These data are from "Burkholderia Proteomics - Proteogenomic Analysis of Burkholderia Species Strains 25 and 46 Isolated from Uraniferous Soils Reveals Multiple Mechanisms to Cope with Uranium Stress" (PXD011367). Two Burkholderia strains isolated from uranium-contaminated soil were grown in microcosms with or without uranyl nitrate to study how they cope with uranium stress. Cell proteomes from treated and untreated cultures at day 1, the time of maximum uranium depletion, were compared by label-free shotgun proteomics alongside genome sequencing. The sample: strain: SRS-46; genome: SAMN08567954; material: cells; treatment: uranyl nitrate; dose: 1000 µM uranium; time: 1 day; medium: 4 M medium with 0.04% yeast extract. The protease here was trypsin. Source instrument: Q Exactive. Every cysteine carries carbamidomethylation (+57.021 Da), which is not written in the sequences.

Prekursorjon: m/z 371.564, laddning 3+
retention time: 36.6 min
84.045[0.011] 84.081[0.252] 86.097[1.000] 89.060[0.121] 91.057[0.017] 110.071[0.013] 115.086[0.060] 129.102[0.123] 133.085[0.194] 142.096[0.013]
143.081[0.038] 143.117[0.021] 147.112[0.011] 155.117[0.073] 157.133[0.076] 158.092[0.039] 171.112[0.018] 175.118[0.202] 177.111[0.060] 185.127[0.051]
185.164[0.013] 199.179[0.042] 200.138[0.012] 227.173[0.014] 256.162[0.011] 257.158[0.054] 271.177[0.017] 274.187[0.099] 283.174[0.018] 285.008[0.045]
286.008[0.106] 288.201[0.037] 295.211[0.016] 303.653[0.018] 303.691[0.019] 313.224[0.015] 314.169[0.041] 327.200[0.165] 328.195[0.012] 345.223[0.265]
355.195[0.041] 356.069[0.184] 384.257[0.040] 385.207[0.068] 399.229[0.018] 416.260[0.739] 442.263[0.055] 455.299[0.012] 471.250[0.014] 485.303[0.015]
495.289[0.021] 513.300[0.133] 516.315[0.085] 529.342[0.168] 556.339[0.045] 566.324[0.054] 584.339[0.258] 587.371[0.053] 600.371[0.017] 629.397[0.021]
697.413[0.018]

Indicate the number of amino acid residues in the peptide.
Number of residues: 11.

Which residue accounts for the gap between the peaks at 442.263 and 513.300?
Between the peaks lies a gap of 71.037, matching alanine (A), for which the residue mass is 71.037.

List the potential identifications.
KALEAAIAAVR (confident, 99%)

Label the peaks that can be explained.
y1 = 175.12, y2 = 274.19, y3 = 345.22, y4 = 416.26, y5 = 529.34, b2 = 200.14, b3 = 313.22, b4 = 442.26, b5 = 513.30, b5^2 = 257.16, b6 = 584.34, b7 = 697.41, y1-NH3 = 158.09, y3-NH3 = 328.20, y4-NH3 = 399.23, b3-H2O = 295.21, b5-H2O = 495.29, b6-H2O = 566.32, a5 = 485.30, a6 = 556.34, internal AA-CO = 115.09, internal AA = 143.08, internal AV-CO = 143.12, internal AL-CO = 157.13, internal AV = 171.11, internal AL = 185.13, internal AAI = 256.16, internal ALE = 314.17, internal AAIA = 327.20, internal ALEA = 385.21, imm E-H2O = 84.05, imm K-NH3 = 84.08, imm L/I = 86.10

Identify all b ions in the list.
b2, b3, b4, b5, b6 and b7.

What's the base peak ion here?
m/z 86.097 corresponds to imm L/I, i.e. the immonium ion of leucine or isoleucine.

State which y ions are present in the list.
y1, y2, y3, y4 and y5.

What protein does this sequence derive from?
Chaperone protein ClpB (clpB, A0A103RJV6, Burkholderia ubonensis), residues 134 to 144; the same sequence is also encoded elsewhere (other genes: 1).